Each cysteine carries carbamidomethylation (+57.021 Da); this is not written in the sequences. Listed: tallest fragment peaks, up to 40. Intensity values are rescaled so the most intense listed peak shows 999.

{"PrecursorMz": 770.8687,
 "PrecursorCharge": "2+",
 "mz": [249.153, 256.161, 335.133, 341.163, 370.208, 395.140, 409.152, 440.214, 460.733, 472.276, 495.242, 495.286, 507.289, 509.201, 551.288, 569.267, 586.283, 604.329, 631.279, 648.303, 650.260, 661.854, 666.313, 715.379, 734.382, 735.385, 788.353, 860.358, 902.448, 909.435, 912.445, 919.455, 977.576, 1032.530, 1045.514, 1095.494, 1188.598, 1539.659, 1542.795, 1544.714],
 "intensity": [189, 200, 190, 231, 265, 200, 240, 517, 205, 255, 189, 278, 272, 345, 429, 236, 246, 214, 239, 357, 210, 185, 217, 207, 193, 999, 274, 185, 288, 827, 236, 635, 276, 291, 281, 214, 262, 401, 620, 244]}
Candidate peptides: {"VTIAQGYDALSSMAN": "low, 60%"}
Precursor neutral mass: 1539.723 Da
Fragment assignments:
335.133	y3
495.286	b5-H2O
509.201	y5
715.379	b7-H2O
919.455	b9
1032.530	b10
1188.598	b12-H2O

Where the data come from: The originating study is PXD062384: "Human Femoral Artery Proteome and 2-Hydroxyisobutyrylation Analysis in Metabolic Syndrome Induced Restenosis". The biological material was derived from Homo sapiens. Protease: trypsin. Which instrument? timsTOF Pro. Processing: isotope clusters collapsed and converted to charge 1; other peaks left as measured.